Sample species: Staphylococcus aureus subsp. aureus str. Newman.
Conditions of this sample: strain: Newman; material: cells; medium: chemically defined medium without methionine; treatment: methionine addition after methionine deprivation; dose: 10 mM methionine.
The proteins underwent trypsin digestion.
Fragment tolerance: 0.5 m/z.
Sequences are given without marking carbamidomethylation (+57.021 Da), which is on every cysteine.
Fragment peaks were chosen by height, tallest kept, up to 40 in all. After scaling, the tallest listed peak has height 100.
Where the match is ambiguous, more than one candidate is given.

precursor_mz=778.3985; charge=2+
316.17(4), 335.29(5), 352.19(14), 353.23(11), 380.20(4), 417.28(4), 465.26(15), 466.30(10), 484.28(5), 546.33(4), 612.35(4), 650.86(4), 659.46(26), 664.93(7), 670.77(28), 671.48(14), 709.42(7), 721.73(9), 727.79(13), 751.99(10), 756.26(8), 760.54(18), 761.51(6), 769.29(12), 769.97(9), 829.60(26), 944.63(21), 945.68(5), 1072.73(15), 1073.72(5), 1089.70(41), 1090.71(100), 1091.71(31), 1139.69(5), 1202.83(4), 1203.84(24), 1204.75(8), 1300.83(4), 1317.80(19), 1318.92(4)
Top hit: THNMKDGIIELER 99%
Modifications: none | Explained intensity: 38% | Bonds covered: 8 of 12 | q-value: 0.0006 | Organism: Staphylococcus aureus | Order not fixed by the main ion series: T1-H2, G7-I8, L11-R13
Peak assignments:
335.29: b3-H2O
353.23: b3
417.28: y3
484.28: b4
546.33: y4
612.35: b5
659.46: y5
709.42: b6-H2O
769.29: prec-H2O²⁺
829.60: y7
944.63: y8
945.68: y8 isotope
1072.73: y9
1073.72: y9 isotope
1139.69: b10
1203.84: y10
1204.75: y10 isotope
1300.83: y11-NH3
1317.80: y11
1318.92: y11 isotope